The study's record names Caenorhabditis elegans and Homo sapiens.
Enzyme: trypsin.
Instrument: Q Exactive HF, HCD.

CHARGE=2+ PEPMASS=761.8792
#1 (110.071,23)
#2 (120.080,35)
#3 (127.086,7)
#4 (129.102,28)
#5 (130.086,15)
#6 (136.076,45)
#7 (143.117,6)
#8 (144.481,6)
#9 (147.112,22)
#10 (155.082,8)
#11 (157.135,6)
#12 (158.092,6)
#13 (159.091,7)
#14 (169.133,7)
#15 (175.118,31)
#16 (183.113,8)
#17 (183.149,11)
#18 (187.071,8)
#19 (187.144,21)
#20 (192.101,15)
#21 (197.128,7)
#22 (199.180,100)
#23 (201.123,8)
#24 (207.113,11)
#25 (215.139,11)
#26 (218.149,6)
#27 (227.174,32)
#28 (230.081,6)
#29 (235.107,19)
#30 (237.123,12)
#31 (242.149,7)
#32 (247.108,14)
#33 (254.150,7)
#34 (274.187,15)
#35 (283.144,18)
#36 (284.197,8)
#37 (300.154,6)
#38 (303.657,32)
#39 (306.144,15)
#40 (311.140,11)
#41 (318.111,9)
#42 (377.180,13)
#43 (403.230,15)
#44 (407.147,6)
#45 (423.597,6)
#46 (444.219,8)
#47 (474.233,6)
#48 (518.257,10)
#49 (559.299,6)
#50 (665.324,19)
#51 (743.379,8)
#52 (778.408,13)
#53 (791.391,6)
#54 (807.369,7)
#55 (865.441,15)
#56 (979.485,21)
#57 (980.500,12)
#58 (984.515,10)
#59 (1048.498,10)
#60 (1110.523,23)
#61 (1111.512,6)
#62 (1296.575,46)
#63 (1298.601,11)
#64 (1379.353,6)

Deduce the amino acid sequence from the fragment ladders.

With a charge of 2+, the precursor at m/z 761.8792 amounts to 1521.744 Da as a neutral molecule.

Reading the y ions from the C-terminus, with water plus a proton (19.018) as the start:
y1 175.118: +156.100 = R
y2 274.187: +99.069 = V
y3 403.230: +129.043 = E
y4 518.257: +115.027 = D
y5 665.324: +147.067 = F
y6 778.408: +113.084 = L/I
y7 865.441: +87.033 = S
y8 979.485: +114.044 = N
y9 1110.523: +131.038 = M
y11 1296.575: +186.052 = a gap that fits A + D, or E + G (order open)
From: last y ion; to: whole peptide (MH+); difference: 226.18 = a gap consistent with L/I + L/I

The b series is read from the N-terminus and starts from a proton (1.007):
b2 227.174: +226.167 = a gap consistent with L/I + L/I
b3 284.197: +57.023 = G

The complement of y 1110.523 lies 129.04 from b 284.197: E

That gives <gap 226.167>GEMNSLFDEVR; these steps do not settle the rest. Mass does not tell L from I, so L stands for either.

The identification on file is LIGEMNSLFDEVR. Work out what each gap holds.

Gap 226.167 -> LI (226.168)
Calculated mass 1521.750 Da; observed 1521.744 Da.

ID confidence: very high, 99%
Annotation: {"175.118": "y1", "274.187": "y2", "403.230": "y3", "518.257": "y4", "665.324": "y5", "778.408": "y6", "865.441": "y7", "979.485": "y8", "1110.523": "y9", "1296.575": "y11", "227.174": "b2", "284.197": "b3", "158.092": "y1-NH3", "199.180": "a2", "183.113": "internal SL-H2O", "187.071": "internal GE", "201.123": "internal SL", "300.154": "internal IGE", "318.111": "internal GEM", "120.080": "Imm-F"}